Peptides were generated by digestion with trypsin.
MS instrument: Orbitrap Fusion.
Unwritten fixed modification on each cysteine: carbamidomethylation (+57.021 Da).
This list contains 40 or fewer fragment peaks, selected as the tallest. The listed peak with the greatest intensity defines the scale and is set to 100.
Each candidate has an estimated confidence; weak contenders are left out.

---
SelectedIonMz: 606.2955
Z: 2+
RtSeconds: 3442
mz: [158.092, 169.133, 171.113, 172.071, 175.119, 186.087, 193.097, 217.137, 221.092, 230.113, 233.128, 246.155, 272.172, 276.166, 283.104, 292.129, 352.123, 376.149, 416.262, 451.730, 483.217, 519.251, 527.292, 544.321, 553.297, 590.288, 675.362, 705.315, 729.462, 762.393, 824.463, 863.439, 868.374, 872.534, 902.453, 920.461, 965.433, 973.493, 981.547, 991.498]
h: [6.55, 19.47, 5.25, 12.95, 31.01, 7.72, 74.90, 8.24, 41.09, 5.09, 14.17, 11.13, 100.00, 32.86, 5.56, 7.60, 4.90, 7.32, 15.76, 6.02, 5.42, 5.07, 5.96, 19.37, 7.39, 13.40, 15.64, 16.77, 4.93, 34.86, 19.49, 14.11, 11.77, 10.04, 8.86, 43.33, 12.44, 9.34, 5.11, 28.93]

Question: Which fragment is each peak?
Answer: 175.119 y(1), 246.155 y(2), 416.262 y(4), 544.321 y(5), 675.362 y(6), 762.393 y(7), 863.439 y(8), 920.461 y(9), 991.498 y(10), 221.092 b(2), 292.129 b(3), 158.092 y(1)-NH3, 527.292 y(5)-NH3, 902.453 y(9)-H2O, 451.730 y(9)-H2O 2+, 973.493 y(10)-H2O, 193.097 a(2), 171.113 GI internal, 186.087 QG internal, 230.113 AGT internal

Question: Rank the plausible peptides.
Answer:
* GYAGTSMQGIAR (99%)
Probable co-eluting peptide: LMPYDAGADTR (2+), giving 276.166 y(2), 519.251 y(5), 590.288 y(6), 705.315 y(7), 868.374 y(8), 965.433 y(9)